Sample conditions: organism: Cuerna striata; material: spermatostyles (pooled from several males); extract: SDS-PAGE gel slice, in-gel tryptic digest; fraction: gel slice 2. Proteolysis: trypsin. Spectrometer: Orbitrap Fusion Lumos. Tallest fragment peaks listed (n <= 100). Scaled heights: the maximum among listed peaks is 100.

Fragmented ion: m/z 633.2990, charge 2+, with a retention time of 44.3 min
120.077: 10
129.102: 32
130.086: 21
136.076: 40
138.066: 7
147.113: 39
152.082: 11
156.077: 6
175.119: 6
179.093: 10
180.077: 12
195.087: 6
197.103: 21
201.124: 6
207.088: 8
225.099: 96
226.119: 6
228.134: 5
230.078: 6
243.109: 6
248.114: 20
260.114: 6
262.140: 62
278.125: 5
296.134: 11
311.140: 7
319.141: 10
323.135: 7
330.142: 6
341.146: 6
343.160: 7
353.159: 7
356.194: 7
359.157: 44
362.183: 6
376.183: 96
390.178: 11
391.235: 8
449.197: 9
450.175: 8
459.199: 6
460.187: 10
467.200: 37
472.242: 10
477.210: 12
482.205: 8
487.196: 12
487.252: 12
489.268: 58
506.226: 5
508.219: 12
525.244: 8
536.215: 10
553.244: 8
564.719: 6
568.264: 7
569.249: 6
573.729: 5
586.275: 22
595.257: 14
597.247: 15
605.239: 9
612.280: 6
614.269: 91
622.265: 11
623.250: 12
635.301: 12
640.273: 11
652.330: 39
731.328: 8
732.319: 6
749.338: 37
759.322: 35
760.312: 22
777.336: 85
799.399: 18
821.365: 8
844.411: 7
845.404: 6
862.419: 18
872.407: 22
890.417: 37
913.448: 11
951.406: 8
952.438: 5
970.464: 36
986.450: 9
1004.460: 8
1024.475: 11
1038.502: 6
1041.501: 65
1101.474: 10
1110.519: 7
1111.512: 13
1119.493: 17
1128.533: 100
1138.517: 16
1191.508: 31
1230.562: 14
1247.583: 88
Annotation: y_1 at 147.113, y_2 at 262.140, y_3 at 376.183, y_4 at 489.268, y_5 at 652.330, y_6 at 799.399, y_7 at 913.448, y_8 at 970.464, y_9 at 1041.501, y_10 at 1128.533, b_2 at 225.099, b_3 at 296.134, b_4 at 353.159, b_5 at 467.200, b_6 at 614.269, b_7 at 777.336, b_8 at 890.417, b_9 at 1004.460, b_10 at 1119.493, y_1-H2O at 129.102, y_1-NH3 at 130.086, y_3-NH3 at 359.157, y_4-NH3 at 472.242, y_5-NH3 at 635.301, y_9-NH3 at 1024.475, y_10-H2O at 1110.519, y_10-NH3 at 1111.512, b_2-H2O at 207.088, b_3-H2O at 278.125, b_5-NH3 at 450.175, b_6-NH3 at 597.247, b_7-H2O at 759.322, b_7-NH3 at 760.312, b_8-H2O at 872.407, b_9-H2O at 986.450, b_10-H2O at 1101.474, a_2 at 197.103, a_6 at 586.275, a_7 at 749.338, a_8 at 862.419, internal IN at 228.134, internal ND at 230.078, internal AGN at 243.109, internal FY at 311.140, internal GNF at 319.141, internal SAGN at 330.142, internal IND at 343.160, internal AGNF at 390.178, internal GNFY at 482.205, internal YIND at 506.226, imm(Y) at 136.076
Candidates, best first:
1) HSAGNFYINDK (0.99)
Mods: none
Calculated monoisotopic mass: 1264.5836 Da
Share of listed intensity explained: 73%
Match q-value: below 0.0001
Protein: Multifunctional fusion protein (g.33760, A0A1B6GJ23)
Location: 505-515
Measured neutral mass: 1264.583 Da